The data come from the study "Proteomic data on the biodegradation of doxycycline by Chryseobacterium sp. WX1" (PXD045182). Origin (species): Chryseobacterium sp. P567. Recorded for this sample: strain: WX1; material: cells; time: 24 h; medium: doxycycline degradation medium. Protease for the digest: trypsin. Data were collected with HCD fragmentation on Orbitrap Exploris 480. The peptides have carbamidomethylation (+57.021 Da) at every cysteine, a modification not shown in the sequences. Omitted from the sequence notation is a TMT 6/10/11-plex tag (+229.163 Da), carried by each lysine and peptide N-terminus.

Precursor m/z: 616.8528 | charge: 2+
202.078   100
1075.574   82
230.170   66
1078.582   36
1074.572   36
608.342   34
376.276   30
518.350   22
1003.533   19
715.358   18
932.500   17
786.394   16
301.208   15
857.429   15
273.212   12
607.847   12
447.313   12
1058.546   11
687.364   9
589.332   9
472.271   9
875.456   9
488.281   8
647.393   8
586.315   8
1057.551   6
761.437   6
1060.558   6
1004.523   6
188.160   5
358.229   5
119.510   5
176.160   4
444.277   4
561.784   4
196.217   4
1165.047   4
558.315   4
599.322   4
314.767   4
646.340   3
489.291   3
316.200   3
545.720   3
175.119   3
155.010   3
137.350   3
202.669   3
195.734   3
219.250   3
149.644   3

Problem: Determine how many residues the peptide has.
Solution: Residues: 8.

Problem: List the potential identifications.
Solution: AGNNEAAK
ID confidence: 99%
Lower-ranked matches: none in contention

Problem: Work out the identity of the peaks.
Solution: cleaved tag (230.17) | a1 (273.21) | b1 (301.21) | b2 (358.23) | y1 (376.28) | a3 (444.28) | y2 (447.31) | b3 (472.27) | y3 (518.35) | b4 (586.32) | precursor-H2O++ (607.85) | precursor-NH3++ (608.34) | y4 (647.39) | a5 (687.36) | b5 (715.36) | y5 (761.44) | b6 (786.39) | b7 (857.43) | y7 (932.50)